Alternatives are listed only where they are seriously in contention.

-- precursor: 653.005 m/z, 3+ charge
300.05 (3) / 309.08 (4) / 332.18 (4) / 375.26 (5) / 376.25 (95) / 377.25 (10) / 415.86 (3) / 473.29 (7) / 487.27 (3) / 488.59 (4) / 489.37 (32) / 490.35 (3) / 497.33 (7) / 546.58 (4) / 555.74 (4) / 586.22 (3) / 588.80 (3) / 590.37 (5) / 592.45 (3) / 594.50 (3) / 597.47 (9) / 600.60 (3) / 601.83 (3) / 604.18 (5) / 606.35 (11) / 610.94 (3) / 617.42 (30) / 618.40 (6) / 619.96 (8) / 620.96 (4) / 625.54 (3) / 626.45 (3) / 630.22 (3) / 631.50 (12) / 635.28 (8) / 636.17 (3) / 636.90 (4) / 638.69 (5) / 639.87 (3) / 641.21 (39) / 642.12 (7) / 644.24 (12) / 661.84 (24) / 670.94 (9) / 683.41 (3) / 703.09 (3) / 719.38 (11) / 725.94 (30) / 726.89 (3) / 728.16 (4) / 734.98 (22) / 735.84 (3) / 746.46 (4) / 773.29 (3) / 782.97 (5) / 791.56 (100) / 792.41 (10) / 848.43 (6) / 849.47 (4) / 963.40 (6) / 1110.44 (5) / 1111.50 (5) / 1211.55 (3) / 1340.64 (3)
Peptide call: [TMT6plex]-FNVEEDM[Oxidation]TEQIK[TMT6plex]
How sure: confident, 99%
Modifications: a TMT 6/10/11-plex tag on the N-terminus, oxidation on M7 and a TMT 6/10/11-plex tag on K12
Molecular formula: C79[13C]8H139N17[15N]2O29S
Calculated mass: 1955.9916 Da
Matched intensity: 65%
Cleavages seen: 9 of 11
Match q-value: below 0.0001
Protein: S-adenosylmethionine-dependent nucleotide dehydratase RSAD2 (RSAD2, Q8WXG1)
Taxon: Homo sapiens
Order taken from the database: F1-V3
Ion assignments: y1 at 376.25, y2 at 489.37, y2 13C at 490.35, b3 at 590.37, b8-H2O++ at 597.47, b8++ at 606.35, y3 at 617.42, y3 13C at 618.40, y8++ at 619.96, b9-H2O++ at 661.84, b9++ at 670.94, b4 at 719.38, b10-H2O++ at 725.94, b10++ at 734.98, y4 at 746.46, b11++ at 791.56, b5 at 848.43, b5 13C at 849.47, b6 at 963.40, b7 at 1110.44, b8 at 1211.55, b9 at 1340.64

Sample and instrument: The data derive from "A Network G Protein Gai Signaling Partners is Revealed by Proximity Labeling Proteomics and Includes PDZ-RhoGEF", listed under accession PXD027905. Sample organism: Homo sapiens. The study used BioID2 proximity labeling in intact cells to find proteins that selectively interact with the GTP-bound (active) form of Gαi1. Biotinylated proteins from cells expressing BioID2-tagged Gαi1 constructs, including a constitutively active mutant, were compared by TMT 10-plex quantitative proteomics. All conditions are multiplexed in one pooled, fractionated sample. Reduction with DTT, chloroacetamide alkylation, trypsin digestion, C18 desalting, TMT10plex labeling, pooled, high-pH reversed-phase fractionation into 8 fractions; nano-LC C18 50 cm, Orbitrap Fusion, multinotch SPS-MS3 quantitation. The protein sample was treated with trypsin for digestion. Data were collected with CID fragmentation on Orbitrap Fusion. Low-resolution MS/MS; allow 0.5 m/z on fragment masses.